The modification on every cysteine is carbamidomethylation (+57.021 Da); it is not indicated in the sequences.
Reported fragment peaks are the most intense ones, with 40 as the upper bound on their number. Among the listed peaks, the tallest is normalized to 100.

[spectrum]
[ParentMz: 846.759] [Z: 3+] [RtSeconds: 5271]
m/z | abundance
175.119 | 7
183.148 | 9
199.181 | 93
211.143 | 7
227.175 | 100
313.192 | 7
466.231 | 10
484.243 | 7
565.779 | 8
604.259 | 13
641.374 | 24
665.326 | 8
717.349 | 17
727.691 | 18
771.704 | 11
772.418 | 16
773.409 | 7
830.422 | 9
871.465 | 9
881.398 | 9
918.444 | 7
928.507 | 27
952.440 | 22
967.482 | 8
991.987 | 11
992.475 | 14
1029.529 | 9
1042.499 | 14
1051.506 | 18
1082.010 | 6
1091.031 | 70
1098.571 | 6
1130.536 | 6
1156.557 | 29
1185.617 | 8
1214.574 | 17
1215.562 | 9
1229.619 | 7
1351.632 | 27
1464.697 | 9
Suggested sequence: IIMPTFEEIIHYVASEAQSTMK
Match probability: 99%
Mods: none
Elemental formula: C114H180N26O35S2
Monoisotopic mass: 2537.2546 Da
Intensity explained: 70%
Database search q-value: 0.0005
Species: Psylliodes chrysocephalus
Precursor neutral mass: 2537.255 Da
Residues whose order the peaks leave open: E7-I9, S15-E16, A17-Q18, S19-K22
Assigned peaks: 199.181 [a2]; 227.175 [b2]; 466.231 [y4]; 604.259 [PTFEE internal]; 665.326 [y6]; 717.349 [PTFEEI internal]; 727.691 [y19+++]; 881.398 [y8]; 918.444 [y16++]; 952.440 [y9]; 991.987 [y17++]; 1042.499 [y18++]; 1051.506 [y10]; 1082.010 [y19-H2O++]; 1091.031 [y19++]; 1156.557 [y20++]; 1214.574 [y11]; 1351.632 [y12]; 1464.697 [y13]

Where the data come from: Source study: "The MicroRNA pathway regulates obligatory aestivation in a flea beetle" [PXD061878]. The sample analysed here came from Psylliodes chrysocephalus. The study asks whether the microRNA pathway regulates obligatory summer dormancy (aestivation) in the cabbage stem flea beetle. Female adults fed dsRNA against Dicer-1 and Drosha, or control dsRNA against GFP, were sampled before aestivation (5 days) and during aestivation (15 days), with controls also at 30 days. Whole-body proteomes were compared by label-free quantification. The peptides result from digestion with trypsin. Recorded with HCD fragmentation (instrument: Q Exactive).